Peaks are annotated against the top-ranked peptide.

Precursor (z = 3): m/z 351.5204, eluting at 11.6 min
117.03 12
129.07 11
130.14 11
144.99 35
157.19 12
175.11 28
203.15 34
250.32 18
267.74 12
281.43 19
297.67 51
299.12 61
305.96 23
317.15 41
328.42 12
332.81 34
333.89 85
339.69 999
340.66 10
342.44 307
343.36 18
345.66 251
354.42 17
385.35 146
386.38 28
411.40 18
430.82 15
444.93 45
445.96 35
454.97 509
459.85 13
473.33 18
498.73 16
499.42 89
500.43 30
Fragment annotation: b2 144.99 | y5(2+) 305.96 | y8(2+) 454.97
Top candidate: GSSNPHNLVK
Match probability: 0.99
Modifications: none
Monoisotopic mass: 1051.5411 Da
Mass error: -1.6 ppm
Matched intensity: 18%
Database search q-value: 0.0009
Source protein: Small ribosomal subunit protein uS5 (rpsE, Q8A493)
Protein positions: 134-143
Species: Bacteroides thetaiotaomicron

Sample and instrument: The sample was prepared from Bacteroides thetaiotaomicron. Experimental condition: strain: 3731. Digestion: trypsin. For these measurements the instrument was LTQ Orbitrap Classic and fragmentation was done by CID. The fragment scans are low resolution (about ±0.5 m/z).